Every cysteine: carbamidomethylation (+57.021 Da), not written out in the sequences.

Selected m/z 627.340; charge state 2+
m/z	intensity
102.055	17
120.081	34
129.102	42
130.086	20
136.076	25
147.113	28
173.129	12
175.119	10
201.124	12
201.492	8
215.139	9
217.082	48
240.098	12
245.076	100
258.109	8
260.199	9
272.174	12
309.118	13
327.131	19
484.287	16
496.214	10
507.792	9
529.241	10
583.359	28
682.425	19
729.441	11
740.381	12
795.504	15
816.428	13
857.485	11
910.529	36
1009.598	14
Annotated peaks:
- 147.11: y1 +K
- 260.20: y2 +L
- 484.29: y4 +HS
- 583.36: y5 +V
- 682.43: y6 +V
- 795.50: y7 +L
- 910.53: y8 +D
- 1009.60: y9 +V
- 245.08: b2 +N[Deamidated]E
- 129.10: y1-H2O
- 130.09: y1-NH3
- 217.08: a2
- 173.13: internal SL-CO
- 201.12: internal SL
- 102.06: Imm-E
Possible sequences:
1) N[Deamidated]EVDLVVHSLK, 99%
Mods: deamidation on N1 | Chemical formula: C55H92N14O19 | Calculated monoisotopic mass: 1252.6663 Da | Protein match: Porphobilinogen deaminase (HMBS, P08397) | Taxon: Homo sapiens | Neutral mass: 1252.665 Da | Order taken from the database: N1-E2, H8-S9

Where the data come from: Source organism: Homo sapiens. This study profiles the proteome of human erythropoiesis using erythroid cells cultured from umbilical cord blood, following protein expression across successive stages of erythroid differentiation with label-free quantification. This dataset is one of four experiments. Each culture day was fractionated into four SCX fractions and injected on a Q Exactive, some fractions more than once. The sample was digested using trypsin. Fragmentation = HCD.